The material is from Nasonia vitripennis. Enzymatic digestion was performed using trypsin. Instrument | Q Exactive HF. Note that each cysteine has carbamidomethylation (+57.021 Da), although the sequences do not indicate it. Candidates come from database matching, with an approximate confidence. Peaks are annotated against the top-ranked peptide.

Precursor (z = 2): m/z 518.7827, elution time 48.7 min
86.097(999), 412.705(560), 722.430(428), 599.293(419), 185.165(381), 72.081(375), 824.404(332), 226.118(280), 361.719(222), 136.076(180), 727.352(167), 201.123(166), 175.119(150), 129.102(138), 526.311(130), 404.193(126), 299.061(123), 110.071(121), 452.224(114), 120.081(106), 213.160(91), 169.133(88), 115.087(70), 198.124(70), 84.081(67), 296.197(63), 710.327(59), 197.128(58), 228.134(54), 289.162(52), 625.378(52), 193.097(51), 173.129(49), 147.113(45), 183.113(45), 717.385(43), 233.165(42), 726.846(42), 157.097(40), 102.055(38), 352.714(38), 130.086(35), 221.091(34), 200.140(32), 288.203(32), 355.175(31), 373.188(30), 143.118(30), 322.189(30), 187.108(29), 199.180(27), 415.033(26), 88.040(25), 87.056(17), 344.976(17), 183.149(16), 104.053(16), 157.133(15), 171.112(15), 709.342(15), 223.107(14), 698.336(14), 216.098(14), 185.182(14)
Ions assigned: L/I immonium (86.10) | y7^2 (412.71) | y5 (599.29) | a2 (185.17) | V immonium (72.08) | y7 (824.40) | PQ internal (226.12) | Y immonium (136.08) | y6 (727.35) | y1 (175.12) | y7-NH3^2 (404.19) | y4 (452.22) | F immonium (120.08) | b2 (213.16) | VP-CO internal (169.13) | PQ-CO internal (198.12) | y6-NH3 (710.33) | VP internal (197.13) | y3 (289.16) | YG-CO internal (193.10) | YG internal (221.09) | PQF internal (373.19)
Top hit: LVPQFYGGR
Reliability: very strong, 99%
Modifications: none | Intensity explained: 66% | Bonds covered: 6 of 8 | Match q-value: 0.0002 | Organism: Nasonia vitripennis | Residues the ladder does not order: L1-V2